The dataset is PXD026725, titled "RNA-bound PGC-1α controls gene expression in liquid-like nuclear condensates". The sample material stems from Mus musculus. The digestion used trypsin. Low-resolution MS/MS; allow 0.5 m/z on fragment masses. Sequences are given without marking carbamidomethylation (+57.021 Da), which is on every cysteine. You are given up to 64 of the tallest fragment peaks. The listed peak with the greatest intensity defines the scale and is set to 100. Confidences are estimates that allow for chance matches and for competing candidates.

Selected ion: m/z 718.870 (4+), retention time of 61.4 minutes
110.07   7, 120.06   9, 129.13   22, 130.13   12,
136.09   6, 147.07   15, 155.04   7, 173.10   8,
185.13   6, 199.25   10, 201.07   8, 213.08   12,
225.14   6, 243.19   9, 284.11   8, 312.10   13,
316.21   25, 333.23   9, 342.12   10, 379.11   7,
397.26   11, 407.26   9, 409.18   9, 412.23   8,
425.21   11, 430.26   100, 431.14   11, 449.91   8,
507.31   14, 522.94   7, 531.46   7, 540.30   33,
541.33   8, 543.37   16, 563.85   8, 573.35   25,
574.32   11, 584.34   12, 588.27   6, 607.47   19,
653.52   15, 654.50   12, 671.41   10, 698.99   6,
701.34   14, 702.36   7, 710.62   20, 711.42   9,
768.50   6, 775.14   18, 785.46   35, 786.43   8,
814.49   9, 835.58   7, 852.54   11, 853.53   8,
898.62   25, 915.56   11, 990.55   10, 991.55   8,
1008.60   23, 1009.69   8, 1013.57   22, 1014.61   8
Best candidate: EPSLKNSNPDEIEIDFETLKPSTLR, 0.90
Modified residues: none; Monoisotopic mass: 2871.4502 Da; Intensity explained: 20%; From protein: Bromodomain-containing protein 4 (Brd4, Q9ESU6); Residues: 642-666; Organism: Mus musculus; Observed mass: 2871.451 Da; Order not fixed by the main ion series: E1-E13, I14-F16, P21-R25
Peak identities:
* 120.06 = immonium F
* 199.25 = a2
* 409.18 = b4-H2O
* 522.94 = y9++
* 573.35 = y5
* 574.32 = y5 M+1
* 701.34 = y6
* 702.36 = y6 M+1
* 710.62 = y12++
* 775.14 = y13++ or b14-H2O++
* 814.49 = y7
* 898.62 = y8-NH3
* 915.56 = y8